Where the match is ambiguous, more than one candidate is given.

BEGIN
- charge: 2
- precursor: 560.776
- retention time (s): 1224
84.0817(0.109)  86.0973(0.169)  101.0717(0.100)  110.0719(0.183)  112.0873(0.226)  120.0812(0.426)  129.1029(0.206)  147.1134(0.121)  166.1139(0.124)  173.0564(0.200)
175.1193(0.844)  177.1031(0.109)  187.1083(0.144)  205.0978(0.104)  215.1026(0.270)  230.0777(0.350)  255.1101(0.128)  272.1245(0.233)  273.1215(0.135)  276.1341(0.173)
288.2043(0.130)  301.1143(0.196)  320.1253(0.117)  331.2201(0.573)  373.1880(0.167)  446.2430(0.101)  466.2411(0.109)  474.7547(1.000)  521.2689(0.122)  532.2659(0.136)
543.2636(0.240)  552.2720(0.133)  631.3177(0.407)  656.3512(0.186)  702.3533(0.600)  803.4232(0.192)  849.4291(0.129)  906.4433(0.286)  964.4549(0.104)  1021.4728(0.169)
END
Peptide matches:
1) VDGFAAQQER | 0.90
2) GDGAFLNDRR | 0.05
Different peptides fit this precursor.
Theoretical neutral mass: 1119.5309 Da; Share of listed intensity explained: 44%; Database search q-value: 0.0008; Source protein: Transcriptional regulator, RpiR family (Pden_3797, A1B8L9); Residues: 97-106; Species: Paracoccus denitrificans; Observed mass: 1119.537 Da
Peak annotations under the best match:
  101.0717 imm. Q
  112.0873 imm. R-NH3
  120.0812 imm. F
  175.1193 y1
  187.1083 a2
  215.1026 b2
  272.1245 b3
  276.1341 int GFA
  320.1253 int DGF
  631.3177 y5
  702.3533 y6
  849.4291 y7
  906.4433 y8
  1021.4728 y9

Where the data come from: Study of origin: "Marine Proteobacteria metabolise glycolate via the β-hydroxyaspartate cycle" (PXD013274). Sampled organism(s): Paracoccus denitrificans PD1222. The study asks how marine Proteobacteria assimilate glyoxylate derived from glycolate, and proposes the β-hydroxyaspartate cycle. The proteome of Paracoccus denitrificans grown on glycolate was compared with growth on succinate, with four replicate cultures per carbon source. Experimental condition: strain: PD1222; material: cells; time: mid-exponential phase; extract: SDS lysate, tryptic peptides (SP3). The protease used was trypsin. Analysis was carried out on Q Exactive.